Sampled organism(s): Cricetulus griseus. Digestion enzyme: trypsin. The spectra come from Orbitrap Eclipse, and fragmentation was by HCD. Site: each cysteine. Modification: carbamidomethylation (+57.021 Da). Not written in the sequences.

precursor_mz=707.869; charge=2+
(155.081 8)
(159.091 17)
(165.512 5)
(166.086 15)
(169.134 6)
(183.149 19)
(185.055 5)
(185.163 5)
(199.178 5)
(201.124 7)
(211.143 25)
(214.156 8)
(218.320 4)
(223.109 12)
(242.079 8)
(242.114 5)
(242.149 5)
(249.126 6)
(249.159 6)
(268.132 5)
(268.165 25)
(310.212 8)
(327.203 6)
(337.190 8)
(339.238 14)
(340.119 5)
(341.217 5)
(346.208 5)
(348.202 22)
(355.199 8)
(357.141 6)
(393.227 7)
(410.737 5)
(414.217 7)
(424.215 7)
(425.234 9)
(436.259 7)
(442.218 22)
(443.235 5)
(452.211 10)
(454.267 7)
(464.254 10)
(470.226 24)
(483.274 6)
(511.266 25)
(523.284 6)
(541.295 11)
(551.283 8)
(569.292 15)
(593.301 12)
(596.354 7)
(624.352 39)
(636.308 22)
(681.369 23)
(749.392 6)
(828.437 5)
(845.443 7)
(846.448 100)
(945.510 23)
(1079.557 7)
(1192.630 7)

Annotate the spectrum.
166.086 -> y1 +F, 223.109 -> y2 +G, 636.308 -> y5 +HYL, 749.392 -> y6 +L, 846.448 -> y7 +P, 945.510 -> y8 +V, 357.141 -> b4, 470.226 -> b5 +L, 569.292 -> b6 +V, 1079.557 -> b10, 1192.630 -> b11 +L, 185.055 -> b2-H2O, 242.079 -> b3-H2O, 452.211 -> b5-H2O, 551.283 -> b6-H2O, 541.295 -> a6, 242.114 -> int. SGP, 268.165 -> int. GPL, 310.212 -> int. PLV, 348.202 -> int. PLH, 355.199 -> int. SGPL, 511.266 -> int. PLHY, 624.352 -> int. PLHYL, 681.369 -> int. PLHYLG

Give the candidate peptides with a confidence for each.
1) DSGPLVPLHYLGF (99%)

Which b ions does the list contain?
b4, b5, b6, b10 and b11.

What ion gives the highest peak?
The ion y7 gives the peak at m/z 846.448; it corresponds to the last 7 residues (PLHYLGF), charge 1+.

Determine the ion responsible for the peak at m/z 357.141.
The annotation at m/z 357.141 is b4, which stands for the first 4 residues (DSGP), charge 1+.

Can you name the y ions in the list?
y1, y2, y5, y6, y7 and y8.